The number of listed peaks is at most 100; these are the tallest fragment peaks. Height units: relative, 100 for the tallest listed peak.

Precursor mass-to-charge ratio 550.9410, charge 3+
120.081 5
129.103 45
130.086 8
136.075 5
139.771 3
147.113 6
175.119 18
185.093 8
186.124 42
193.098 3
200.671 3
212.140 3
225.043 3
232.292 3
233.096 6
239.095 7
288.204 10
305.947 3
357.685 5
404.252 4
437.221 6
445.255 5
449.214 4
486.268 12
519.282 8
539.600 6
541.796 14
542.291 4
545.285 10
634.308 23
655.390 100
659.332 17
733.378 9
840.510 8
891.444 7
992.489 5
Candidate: RPFSGNTGTVDDKEK
Estimated probability: 0.99
Other contenders: none
Formula: C69H111N21O26
Theoretical neutral mass: 1649.8009 Da
Precursor mass error: +0.2 ppm
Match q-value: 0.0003
Species: Enterobacter cloacae
Precursor neutral mass: 1649.801 Da
Order not fixed by the main ion series: R1-G5, G8-T9, K13-E14
Matched peaks: y1 +K = 147.113, y3 +KE = 404.252, y4 +D = 519.282, y5 +D = 634.308, y6 +V = 733.378, y8 +GT = 891.444, y9 +T = 992.489, b5 = 545.285, b6 +N = 659.332, y1-H2O = 129.103, y1-NH3 = 130.086, y8-H2O^2 = 437.221, Imm-F = 120.081

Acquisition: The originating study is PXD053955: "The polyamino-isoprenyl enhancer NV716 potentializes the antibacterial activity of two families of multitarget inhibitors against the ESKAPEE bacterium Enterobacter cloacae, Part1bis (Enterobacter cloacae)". The analysed material came from Enterobacter cloacae. The peptides come from proteins digested with trypsin. The instrument in this experiment was Q Exactive Plus. Multiply charged fragments may be listed at their singly charged m/z, since the data were charge-deconvoluted.